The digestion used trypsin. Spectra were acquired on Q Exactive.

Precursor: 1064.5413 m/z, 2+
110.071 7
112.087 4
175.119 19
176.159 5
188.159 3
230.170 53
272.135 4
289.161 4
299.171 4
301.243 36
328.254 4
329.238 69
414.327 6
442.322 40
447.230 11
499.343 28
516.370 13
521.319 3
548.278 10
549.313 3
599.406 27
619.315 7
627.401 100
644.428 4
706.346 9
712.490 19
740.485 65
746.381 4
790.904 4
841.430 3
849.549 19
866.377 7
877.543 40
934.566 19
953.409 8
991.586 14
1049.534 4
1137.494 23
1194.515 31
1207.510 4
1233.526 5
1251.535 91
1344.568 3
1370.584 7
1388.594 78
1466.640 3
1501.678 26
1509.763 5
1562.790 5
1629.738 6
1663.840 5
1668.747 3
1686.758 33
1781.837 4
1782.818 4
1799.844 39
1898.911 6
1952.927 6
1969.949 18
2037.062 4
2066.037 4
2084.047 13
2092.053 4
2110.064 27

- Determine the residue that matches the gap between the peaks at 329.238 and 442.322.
  The gap comes to 113.084. The residue that fits is leucine or isoleucine (L/I), residue mass 113.084.

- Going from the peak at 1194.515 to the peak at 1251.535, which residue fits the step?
  The separation is 57.020, consistent with glycine (G) at residue mass 57.021.

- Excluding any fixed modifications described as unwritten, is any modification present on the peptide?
  Yes, as follows: a TMT 6/10/11-plex tag on the N-terminus and carbamidomethylation on C12.

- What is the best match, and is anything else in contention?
  (tmt)-VLGQLHGGPSSC(cam)SATGTNR
Confidence: 0.99

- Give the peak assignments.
  Imm-H: 110.071
Imm-R-17: 112.087
y_1: 175.119
intact tag: 230.170
y_2-17: 272.135
y_2: 289.161
int(LGQ): 299.171
a_1: 301.243
b_1: 329.238
a_2: 414.327
b_2: 442.322
y_4: 447.230
b_3: 499.343
y_5: 548.278
a_4: 599.406
y_6: 619.315
b_4: 627.401
y_7: 706.346
a_5: 712.490
b_5: 740.485
b_13-18^2: 746.381
b_14^2: 790.904
b_15^2: 841.430
a_6: 849.549
y_8: 866.377
b_6: 877.543
b_7: 934.566
y_9: 953.409
b_8: 991.586
y_11: 1137.494
y_12: 1194.515
y_13-18: 1233.526
y_13: 1251.535
y_14-18: 1370.584
y_14: 1388.594
y_15: 1501.678
b_13: 1509.763
b_14-18: 1562.790
y_16: 1629.738
b_15-18: 1663.840
y_17-18: 1668.747
y_17: 1686.758
y_18-18: 1781.837
y_18-17: 1782.818
y_18: 1799.844

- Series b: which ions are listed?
  b1, b2, b3, b4, b5, b6, b7, b8, b13, b14 and b15.

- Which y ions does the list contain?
  y1, y2, y4, y5, y6, y7, y8, y9, y11, y12, y13, y14, y15, y16, y17 and y18.

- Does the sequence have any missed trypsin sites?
  No, none.

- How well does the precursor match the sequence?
  The mass error is -0.6 ppm, as the calculated m/z is 1064.5420.